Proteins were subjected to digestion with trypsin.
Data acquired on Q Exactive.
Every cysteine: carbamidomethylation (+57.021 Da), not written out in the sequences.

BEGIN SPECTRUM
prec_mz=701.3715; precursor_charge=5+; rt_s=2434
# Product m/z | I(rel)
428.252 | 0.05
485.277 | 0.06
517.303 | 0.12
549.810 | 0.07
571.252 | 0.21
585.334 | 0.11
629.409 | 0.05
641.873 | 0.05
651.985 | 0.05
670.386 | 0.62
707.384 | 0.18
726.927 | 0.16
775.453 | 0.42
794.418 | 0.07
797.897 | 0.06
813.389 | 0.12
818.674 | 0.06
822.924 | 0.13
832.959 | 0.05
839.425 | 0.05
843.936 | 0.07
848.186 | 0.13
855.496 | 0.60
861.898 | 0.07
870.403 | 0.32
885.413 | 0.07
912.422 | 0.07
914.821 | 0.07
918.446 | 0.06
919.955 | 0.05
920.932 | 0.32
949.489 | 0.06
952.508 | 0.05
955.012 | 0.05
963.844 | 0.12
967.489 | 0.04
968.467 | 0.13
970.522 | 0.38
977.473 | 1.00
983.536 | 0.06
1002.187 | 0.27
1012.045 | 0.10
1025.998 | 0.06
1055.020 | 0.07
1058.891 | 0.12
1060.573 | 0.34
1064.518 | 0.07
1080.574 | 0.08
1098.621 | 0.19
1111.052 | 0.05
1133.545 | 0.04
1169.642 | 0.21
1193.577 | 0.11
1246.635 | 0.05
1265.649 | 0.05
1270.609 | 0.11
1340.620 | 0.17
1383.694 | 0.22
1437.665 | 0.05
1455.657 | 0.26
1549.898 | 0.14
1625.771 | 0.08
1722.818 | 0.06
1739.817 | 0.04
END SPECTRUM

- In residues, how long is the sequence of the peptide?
  33 amino acid residues.

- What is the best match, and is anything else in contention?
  {"ITNGLDFEDKLHPGGPFDPLGLAKDPEQGALLK": "99%"}

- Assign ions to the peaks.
  y_8 (855.496) | y_8(2+) (428.252) | y_9 (970.522) | y_10 (1098.621) | y_10(2+) (549.810) | y_11 (1169.642) | y_11(2+) (585.334) | y_12(2+) (641.873) | y_13(2+) (670.386) | y_14(2+) (726.927) | y_15 (1549.898) | y_15(2+) (775.453) | y_15(3+) (517.303) | y_16(2+) (832.959) | y_19(2+) (983.536) | y_20(2+) (1012.045) | y_21(2+) (1060.573) | y_21(3+) (707.384) | y_26(3+) (914.821) | y_27(3+) (963.844) | y_28(3+) (1002.187) | y_30(3+) (1058.891) | b_10 (1133.545) | b_11 (1246.635) | b_12 (1383.694) | b_15(2+) (797.897) | b_17(2+) (919.955) | b_18(2+) (977.473) | b_18(3+) (651.985) | b_19(2+) (1025.998) | b_21(2+) (1111.052) | y_9-H2O (952.508) | b_18-H2O(2+) (968.467) | internal PGGPFD (571.252)